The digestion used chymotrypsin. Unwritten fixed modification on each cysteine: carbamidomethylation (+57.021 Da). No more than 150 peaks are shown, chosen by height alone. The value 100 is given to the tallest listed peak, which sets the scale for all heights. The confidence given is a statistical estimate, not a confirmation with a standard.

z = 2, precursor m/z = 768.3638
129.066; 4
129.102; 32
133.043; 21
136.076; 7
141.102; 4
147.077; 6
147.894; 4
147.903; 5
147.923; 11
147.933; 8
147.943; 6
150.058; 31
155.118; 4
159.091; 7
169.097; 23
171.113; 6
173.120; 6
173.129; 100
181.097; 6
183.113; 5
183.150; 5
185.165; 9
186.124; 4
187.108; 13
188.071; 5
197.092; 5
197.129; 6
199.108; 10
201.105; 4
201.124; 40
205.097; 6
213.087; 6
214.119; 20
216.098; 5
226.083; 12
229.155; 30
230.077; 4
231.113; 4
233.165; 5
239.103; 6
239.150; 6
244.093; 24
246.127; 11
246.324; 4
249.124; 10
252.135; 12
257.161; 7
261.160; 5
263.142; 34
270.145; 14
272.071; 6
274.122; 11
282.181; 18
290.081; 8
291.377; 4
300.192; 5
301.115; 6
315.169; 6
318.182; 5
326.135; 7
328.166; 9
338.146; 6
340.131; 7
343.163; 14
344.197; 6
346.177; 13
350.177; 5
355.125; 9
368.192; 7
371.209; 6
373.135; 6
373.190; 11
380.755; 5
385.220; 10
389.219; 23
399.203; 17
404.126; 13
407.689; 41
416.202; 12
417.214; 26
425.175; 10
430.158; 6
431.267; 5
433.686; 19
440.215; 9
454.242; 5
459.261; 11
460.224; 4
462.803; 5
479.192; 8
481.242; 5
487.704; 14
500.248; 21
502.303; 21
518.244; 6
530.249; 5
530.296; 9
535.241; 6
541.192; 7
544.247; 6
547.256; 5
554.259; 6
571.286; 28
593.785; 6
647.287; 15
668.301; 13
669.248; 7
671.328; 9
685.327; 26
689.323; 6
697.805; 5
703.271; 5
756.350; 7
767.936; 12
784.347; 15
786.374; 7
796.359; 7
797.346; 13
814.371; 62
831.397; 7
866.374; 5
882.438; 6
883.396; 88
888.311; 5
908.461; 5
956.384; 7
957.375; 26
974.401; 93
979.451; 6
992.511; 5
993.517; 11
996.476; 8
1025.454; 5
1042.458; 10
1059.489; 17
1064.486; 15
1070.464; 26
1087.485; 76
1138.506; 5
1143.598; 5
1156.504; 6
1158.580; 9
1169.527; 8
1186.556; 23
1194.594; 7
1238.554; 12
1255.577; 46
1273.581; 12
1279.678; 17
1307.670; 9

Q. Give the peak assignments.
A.
150.058 y1
263.142 y2
350.177 y3
257.161 b2
385.220 b3
500.248 b4
571.286 b5
685.327 b6
343.163 b6++
814.371 b7
407.689 b7++
974.401 b8
487.704 b8++
1087.485 b9
544.247 b9++
1186.556 b10
593.785 b10++
1273.581 b11
239.150 b2-H2O
368.192 b3-NH3
554.259 b5-NH3
668.301 b6-NH3
796.359 b7-H2O
797.346 b7-NH3
956.384 b8-H2O
957.375 b8-NH3
479.192 b8-NH3++
1070.464 b9-NH3
535.241 b9-H2O++
1169.527 b10-NH3
1255.577 b11-H2O
786.374 a7
1059.489 a9
169.097 int VS-H2O
173.129 int SI-CO
183.113 int SI-H2O
187.108 int VS
201.124 int SI
216.098 int QD-CO
244.093 int QD
246.127 int CL-CO
272.071 int EC-H2O
274.122 int CL
282.181 int LVS-H2O
290.081 int EC
300.192 int LVS
301.115 int DAN
373.190 int CLV
404.126 int NEC
430.158 int DANE
460.224 int CLVS
133.043 imm C(cam)

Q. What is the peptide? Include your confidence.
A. KQQDANECLVSIM - firm